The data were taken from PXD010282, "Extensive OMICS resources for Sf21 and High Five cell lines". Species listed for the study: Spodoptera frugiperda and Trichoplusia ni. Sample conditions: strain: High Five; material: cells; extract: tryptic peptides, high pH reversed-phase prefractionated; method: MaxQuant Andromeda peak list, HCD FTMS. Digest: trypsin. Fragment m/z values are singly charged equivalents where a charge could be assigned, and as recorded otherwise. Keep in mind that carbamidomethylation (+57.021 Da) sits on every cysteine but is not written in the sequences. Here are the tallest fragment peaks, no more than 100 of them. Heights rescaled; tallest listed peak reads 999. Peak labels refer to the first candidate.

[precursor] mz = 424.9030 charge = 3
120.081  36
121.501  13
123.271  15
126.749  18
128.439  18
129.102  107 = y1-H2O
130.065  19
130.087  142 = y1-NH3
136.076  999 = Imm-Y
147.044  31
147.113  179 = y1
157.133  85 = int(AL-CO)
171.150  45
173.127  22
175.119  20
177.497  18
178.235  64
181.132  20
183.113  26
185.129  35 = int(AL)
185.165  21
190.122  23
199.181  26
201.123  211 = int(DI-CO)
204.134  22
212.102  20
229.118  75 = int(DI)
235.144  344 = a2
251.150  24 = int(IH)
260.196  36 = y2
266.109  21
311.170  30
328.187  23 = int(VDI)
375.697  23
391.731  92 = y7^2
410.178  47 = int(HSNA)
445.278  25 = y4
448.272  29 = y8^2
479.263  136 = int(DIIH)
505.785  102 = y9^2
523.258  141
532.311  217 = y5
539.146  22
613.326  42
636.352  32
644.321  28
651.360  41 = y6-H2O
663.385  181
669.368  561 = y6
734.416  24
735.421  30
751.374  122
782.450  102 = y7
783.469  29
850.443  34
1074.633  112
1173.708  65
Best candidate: YVDIIHSNALK (near certain, 99%)
Elemental formula: C58H93N15O17
Precursor error: -0.2 ppm
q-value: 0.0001
From protein: Pancreatic lipase-related protein 2 (LOC113502490, A0A7E5WGP4)
Residues: 244-254
Taxon: Trichoplusia ni